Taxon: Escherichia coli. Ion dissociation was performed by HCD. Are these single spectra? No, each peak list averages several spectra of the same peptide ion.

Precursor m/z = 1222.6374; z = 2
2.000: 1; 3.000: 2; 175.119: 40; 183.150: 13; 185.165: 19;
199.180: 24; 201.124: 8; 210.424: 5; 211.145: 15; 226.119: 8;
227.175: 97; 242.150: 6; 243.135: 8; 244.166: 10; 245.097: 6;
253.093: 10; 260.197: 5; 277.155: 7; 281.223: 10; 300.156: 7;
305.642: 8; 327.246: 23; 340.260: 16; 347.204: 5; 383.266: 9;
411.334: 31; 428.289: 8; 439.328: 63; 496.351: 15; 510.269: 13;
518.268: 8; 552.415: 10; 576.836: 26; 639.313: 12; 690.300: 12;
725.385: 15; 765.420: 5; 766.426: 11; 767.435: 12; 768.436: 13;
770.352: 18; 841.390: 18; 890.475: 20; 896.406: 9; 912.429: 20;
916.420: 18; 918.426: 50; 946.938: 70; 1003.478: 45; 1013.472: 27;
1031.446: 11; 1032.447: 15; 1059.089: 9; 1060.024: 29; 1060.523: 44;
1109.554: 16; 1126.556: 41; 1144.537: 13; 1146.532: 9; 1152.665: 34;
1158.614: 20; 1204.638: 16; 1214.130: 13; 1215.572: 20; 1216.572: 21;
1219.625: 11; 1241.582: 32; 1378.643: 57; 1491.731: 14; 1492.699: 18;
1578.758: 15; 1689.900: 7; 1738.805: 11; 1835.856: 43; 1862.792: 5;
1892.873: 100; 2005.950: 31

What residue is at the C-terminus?
Arginine (R).

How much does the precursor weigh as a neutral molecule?
In daltons, 2443.260, from (m/z − 1.00728) × 2.

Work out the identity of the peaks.
* 175.119 = y1+ +R
* 347.204 = y3+ +AT
* 510.269 = y4+ +Y
* 639.313 = y5+ +E
* 770.352 = y6+ +M
* 841.390 = y7+ +A
* 912.429 = y8+ +A
* 1013.472 = y9+ +T
* 1126.556 = y10+ +L
* 1241.582 = y11+ +D
* 1378.643 = y12+ +H
* 1491.731 = y13+ +I
* 1578.758 = y14+ +S
* 1738.805 = y15+ +C[Carbamidomethyl]
* 1835.856 = y16+ +P
* 918.426 = y16++
* 1892.873 = y17+ +G
* 946.938 = y17++
* 2005.950 = y18+ +I
* 1003.478 = y18++
* 1060.024 = y19++ +I
* 1109.554 = y20++ +V
* 227.175 = b2+ +LL
* 439.328 = b4+ +VI
* 552.415 = b5+ +I
* 199.180 = a2+
* 411.334 = a4+
* 1214.130 = parent-NH3++
* 201.124 = internal SI
* 253.093 = internal HD
* 383.266 = internal VIIG
* 1060.523 = y19++ isotope

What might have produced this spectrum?
* LLVIIGPC[Carbamidomethyl]SIHDLTAAMEYATR | 99%

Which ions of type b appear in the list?
b2, b4 and b5.